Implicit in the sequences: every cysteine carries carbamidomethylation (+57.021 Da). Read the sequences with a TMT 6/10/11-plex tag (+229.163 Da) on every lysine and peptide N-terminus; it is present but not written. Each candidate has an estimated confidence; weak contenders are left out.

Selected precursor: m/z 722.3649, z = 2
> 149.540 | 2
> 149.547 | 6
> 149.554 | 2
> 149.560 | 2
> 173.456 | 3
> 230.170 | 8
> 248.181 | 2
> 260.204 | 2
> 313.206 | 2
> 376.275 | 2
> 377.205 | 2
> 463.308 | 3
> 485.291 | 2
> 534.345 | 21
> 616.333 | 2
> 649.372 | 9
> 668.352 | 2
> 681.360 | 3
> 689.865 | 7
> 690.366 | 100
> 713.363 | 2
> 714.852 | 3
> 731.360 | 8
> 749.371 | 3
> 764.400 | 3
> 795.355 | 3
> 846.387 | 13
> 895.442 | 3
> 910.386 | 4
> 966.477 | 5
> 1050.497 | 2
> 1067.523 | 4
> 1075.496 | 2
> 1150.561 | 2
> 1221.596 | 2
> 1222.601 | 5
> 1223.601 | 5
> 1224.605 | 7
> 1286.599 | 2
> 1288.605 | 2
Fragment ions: 376.275 y1 +K; 463.308 y2 +S; 534.345 y3 +A; 649.372 y4 +N[+0.9840]; 764.400 y5 +D; 895.442 y6 +M; 966.477 y7 +A; 1067.523 y8 +T; 377.205 b1 +M[+15.9949]; 795.355 b5; 910.386 b6 +N[+0.9840]; 1050.497 y8-NH3; 485.291 b3-CH4SO; 616.333 b4-CH4SO; 731.360 b5-CH4SO; 846.387 b6-CH4SO; 690.366 precursor-CH4SO(2+); 713.363 precursor-H2O(2+); 230.170 intact tag
Possible peptides:
1. M[+15.9949]TAMDN[+0.9840]ASK (almost certain, 99%)
Mods: oxidation on M1 and deamidation on N6; Chemical formula: C53[13C]8H104N12[15N]2O21S2; Theoretical neutral mass: 1442.7151 Da; Mass error: +0.1 ppm; Share of listed intensity explained: 74%; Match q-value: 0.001; Source protein: ATP synthase F(1) complex subunit gamma, mitochondrial (ATP5F1C, P36542); Measured neutral mass: 1442.715 Da

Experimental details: Sample source (organism): Homo sapiens. Experimental condition: material: sperm from semen; clinical group: normal. The digesting enzyme was trypsin. Mass spectrometer: Orbitrap Fusion. Fragmentation method: HCD.